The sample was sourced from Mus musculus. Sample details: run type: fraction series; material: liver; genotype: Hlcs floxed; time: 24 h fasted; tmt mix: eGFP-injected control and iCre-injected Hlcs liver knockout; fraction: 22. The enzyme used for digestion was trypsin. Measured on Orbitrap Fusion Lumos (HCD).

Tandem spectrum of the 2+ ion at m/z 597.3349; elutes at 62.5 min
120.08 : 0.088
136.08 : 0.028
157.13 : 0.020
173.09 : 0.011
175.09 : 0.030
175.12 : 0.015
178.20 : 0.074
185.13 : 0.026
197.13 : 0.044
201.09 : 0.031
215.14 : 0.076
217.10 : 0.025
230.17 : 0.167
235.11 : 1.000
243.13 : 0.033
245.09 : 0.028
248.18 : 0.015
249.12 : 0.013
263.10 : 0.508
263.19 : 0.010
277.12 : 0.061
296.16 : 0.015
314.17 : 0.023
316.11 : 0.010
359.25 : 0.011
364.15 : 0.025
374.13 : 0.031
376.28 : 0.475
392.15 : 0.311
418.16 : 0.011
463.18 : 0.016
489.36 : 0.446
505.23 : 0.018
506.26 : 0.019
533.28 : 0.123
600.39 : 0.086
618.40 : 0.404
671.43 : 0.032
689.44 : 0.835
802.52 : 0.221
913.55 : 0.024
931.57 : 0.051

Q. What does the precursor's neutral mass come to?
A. 1192.655 Da, found by subtracting 1.00728 from the m/z and multiplying the difference by 2.

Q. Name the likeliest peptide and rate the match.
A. DFEIAELK[TMT6plex]
How sure: 0.99
Alternative assignments: none close

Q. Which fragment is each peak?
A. y1 376.28, y2 489.36, y3 618.40, y4 689.44, y5 802.52, y6 931.57, b2 263.10, b3 392.15, b4 505.23, y1-NH3 359.25, y3-H2O 600.39, y4-H2O 671.43, y6-H2O 913.55, b2-H2O 245.09, b3-H2O 374.13, a2 235.11, a3 364.15, int(IA-CO) 157.13, int(AE-CO) 173.09, int(IA) 185.13, int(AE) 201.09, int(EI-CO) 215.14, int(EI) 243.13, int(FE-CO) 249.12, int(FE) 277.12, int(EIA-H2O) 296.16, int(EIA) 314.17, imm. F 120.08, intact tag 230.17

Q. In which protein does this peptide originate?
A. Thyroid hormone receptor interactor 11 (Trip11, B2RY51), residues 769 to 776.